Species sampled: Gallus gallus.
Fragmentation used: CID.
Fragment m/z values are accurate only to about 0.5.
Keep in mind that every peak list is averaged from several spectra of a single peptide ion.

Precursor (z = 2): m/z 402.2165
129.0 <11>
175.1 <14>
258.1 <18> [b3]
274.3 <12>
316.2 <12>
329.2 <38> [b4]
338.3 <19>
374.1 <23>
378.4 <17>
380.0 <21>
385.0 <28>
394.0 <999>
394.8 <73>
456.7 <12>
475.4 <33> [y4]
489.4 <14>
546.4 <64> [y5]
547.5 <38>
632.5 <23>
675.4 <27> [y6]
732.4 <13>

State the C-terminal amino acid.
That is lysine (K).

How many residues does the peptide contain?
Number of residues: 8.

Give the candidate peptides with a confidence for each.
AGEATNLK - almost certain, 99%

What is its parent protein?
Vitellogenin-2 (VTG2, P02845), residues 1625 to 1632.

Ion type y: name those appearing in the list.
y4, y5 and y6.

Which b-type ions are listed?
b3 and b4.

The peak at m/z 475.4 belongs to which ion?
What appears at m/z 475.4 is y4, namely the last 4 residues (TNLK), charge 1+.